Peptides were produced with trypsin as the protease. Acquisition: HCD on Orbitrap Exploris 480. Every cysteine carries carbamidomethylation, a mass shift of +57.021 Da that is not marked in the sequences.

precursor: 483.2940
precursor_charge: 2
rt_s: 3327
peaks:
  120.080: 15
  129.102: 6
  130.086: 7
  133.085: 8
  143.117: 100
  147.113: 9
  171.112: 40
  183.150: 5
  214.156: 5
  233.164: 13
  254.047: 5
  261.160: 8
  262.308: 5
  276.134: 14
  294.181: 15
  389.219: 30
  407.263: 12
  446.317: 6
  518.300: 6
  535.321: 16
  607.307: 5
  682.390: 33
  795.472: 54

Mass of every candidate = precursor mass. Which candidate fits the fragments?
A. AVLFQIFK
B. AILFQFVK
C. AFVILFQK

Answer A: AVLFQIFK. The number of matched b and y ions is 7 for A, 2 for B and 2 for C.

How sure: 99%
Annotation: 120.08 is immonium F | 129.10 is y1-H2O | 130.09 is y1-NH3 | 143.12 is a2 | 147.11 is y1 | 171.11 is b2 | 233.16 is int. LF-CO | 261.16 is int. LF | 276.13 is int. FQ | 294.18 is y2 | 389.22 is int. LFQ | 407.26 is y3 | 535.32 is y4 | 682.39 is y5 | 795.47 is y6